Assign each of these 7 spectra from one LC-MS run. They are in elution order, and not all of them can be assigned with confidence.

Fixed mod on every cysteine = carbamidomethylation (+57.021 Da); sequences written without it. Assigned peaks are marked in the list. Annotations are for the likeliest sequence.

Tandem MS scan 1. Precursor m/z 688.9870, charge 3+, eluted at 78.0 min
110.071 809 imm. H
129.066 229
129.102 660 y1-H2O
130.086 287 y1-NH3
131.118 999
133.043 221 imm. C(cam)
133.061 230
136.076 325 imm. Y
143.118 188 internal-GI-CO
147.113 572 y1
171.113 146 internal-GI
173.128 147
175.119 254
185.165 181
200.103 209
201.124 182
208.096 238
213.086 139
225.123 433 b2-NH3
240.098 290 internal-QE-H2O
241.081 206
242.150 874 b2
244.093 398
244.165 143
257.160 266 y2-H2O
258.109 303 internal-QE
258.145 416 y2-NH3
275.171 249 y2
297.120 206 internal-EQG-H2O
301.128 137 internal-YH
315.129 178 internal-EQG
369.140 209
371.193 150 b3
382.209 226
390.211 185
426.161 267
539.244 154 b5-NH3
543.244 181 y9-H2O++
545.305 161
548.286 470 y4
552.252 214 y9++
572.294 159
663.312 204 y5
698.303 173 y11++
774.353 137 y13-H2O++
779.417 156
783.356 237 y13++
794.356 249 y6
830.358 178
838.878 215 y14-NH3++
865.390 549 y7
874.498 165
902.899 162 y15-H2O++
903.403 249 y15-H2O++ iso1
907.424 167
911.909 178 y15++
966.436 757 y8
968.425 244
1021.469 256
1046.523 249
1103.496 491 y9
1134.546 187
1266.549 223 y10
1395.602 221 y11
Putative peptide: IQEQGIEYHTAMDCLQK with an M+1 precursor
Conf.: 99%
Molecular formula: C87H138N24O30S2; Calculated monoisotopic mass: 2062.9452 Da; Matched intensity: 65%; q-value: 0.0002; Taxon: Mus musculus

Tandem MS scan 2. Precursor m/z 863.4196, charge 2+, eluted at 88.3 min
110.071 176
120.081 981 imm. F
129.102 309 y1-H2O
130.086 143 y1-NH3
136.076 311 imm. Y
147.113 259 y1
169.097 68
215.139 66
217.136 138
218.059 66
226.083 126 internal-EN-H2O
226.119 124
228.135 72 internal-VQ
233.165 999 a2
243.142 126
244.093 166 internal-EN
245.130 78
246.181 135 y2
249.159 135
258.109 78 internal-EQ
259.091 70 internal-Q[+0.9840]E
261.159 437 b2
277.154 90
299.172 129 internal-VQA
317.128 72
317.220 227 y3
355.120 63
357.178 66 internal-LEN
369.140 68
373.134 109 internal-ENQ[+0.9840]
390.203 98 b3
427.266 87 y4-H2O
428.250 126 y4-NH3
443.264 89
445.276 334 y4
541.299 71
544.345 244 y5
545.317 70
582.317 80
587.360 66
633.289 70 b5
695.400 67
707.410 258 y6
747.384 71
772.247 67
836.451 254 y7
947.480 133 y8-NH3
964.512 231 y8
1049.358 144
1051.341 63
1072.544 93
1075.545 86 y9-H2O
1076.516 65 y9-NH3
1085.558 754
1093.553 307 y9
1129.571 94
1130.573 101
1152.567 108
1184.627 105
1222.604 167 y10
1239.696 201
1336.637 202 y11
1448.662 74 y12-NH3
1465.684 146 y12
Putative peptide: FLENQ[+0.9840]EQEYVQAVK
Conf.: 95%
Other candidates: FLEN[+0.9840]QEQEYVQAVK - 5%
Molecular formula: C77H116N18O27; Calculated monoisotopic mass: 1724.8257 Da; Precursor mass error: -0.6 ppm; Matched intensity: 68%; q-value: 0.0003; Taxon: Mus musculus

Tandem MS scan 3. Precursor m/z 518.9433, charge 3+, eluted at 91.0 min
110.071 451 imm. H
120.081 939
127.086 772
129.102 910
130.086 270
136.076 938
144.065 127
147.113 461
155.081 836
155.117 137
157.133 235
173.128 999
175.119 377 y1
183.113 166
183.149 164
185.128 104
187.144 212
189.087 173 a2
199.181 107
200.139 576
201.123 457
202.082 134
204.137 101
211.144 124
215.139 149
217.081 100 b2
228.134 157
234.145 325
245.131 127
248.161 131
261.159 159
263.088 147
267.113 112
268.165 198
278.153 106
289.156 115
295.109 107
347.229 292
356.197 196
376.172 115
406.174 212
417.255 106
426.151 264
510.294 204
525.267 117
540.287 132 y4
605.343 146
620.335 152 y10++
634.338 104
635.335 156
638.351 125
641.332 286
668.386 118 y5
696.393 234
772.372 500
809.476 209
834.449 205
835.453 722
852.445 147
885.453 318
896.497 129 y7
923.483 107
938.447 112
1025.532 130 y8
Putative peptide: DTVTLEDIKEHVR
Conf.: 90%
Molecular formula: C66H111N19O24; Calculated monoisotopic mass: 1553.8049 Da; Precursor mass error: +2.0 ppm; Matched intensity: 10%; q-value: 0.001; Taxon: Mus musculus; Cleavage: one end was not made by the enzyme

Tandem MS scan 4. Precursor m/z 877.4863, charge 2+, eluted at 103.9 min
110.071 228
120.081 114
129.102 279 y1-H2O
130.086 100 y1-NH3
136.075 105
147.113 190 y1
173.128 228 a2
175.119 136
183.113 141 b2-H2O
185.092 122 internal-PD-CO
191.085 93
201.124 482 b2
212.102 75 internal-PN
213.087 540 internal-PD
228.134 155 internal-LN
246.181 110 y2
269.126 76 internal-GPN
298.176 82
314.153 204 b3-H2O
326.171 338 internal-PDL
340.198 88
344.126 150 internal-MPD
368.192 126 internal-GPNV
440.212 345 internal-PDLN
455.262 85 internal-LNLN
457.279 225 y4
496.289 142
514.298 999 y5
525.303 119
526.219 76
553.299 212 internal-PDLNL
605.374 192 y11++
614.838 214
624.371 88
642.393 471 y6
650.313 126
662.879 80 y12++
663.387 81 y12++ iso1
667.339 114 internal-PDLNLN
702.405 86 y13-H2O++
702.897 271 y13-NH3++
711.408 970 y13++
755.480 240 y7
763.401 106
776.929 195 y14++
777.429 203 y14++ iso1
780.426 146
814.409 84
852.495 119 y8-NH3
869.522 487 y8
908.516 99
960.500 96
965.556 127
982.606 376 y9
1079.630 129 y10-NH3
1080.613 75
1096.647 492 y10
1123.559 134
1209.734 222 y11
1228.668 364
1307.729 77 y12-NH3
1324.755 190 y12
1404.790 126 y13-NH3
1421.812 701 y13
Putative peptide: ISMPDLNLNLKGPNVK with an M+1 precursor
Conf.: 99%
Molecular formula: C77H133N21O23S; Calculated monoisotopic mass: 1751.9604 Da; Matched intensity: 79%; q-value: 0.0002; Taxon: Mus musculus

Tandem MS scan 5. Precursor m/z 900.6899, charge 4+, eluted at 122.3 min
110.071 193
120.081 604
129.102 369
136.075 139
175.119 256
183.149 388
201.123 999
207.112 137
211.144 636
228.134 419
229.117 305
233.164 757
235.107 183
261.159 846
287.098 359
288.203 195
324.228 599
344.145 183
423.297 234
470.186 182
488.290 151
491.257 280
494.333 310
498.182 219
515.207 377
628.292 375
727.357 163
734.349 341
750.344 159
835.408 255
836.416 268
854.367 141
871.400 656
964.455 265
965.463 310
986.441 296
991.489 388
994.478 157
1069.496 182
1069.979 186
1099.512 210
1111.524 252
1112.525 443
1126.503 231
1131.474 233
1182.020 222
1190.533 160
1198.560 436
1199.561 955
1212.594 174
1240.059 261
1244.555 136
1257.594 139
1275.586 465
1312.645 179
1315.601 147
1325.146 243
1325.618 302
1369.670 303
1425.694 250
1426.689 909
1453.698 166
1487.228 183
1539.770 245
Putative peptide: no confident match

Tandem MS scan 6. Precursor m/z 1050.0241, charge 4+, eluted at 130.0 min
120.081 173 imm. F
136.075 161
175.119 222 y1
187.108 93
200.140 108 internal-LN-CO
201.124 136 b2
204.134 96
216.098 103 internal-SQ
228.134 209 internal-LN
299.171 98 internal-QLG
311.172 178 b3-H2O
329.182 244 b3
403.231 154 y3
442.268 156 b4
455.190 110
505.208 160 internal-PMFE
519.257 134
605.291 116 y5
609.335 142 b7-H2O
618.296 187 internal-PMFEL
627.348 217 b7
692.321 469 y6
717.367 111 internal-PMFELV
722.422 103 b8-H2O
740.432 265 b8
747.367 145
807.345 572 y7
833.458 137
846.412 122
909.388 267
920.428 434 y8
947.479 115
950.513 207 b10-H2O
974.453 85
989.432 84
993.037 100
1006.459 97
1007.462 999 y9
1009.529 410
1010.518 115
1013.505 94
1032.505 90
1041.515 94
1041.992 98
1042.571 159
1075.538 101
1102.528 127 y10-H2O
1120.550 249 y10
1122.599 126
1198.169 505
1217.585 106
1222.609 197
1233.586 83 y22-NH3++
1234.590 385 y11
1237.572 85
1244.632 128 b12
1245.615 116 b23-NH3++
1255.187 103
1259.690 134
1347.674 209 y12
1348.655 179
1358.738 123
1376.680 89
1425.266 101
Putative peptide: LSQLGGALPMFELVEQQPSHLACQDVLNLSLDSSDVER with an M+1 precursor
Conf.: 85%
Other candidates: other - 15%
Molecular formula: C180H291N49O62S2; Calculated monoisotopic mass: 4195.0566 Da; Matched intensity: 60%; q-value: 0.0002; Taxon: Mus musculus

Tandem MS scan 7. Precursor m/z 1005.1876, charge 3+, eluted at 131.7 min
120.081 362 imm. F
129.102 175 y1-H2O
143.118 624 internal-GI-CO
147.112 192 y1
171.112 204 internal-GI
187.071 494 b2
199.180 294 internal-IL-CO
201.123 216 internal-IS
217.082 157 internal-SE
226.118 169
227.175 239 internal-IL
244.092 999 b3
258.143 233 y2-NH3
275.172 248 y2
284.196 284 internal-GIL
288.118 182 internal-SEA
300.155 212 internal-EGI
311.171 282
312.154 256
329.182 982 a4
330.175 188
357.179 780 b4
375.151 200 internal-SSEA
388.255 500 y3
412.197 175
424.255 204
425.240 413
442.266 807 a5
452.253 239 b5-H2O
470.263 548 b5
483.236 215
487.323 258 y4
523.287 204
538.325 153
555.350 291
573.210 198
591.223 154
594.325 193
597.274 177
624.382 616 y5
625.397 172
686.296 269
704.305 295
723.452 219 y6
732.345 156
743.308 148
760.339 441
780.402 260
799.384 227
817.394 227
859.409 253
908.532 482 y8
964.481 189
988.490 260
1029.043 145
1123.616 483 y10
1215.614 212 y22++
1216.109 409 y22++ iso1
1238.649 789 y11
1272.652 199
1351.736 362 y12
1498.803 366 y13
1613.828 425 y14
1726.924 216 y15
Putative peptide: GEGILISSEASELLDFIDSQGQVHVIQK with an M+1 precursor
Conf.: 99%
Molecular formula: C132H214N34O46; Calculated monoisotopic mass: 3011.5451 Da; Matched intensity: 68%; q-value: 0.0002; Taxon: Mus musculus

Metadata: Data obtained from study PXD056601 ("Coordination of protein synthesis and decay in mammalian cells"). The sample was prepared from Mus musculus. The study asks how changes in global protein synthesis rates alter protein degradation and dilution rates in mammalian cells. It combines live-cell imaging and modelling with label-free proteomics of mouse fibroblasts (NIH/3T3) and mouse embryonic stem cells (CGR8) treated with cycloheximide or DMSO vehicle. Peptides were produced with trypsin as the protease. Measured on Orbitrap Exploris 480 (HCD).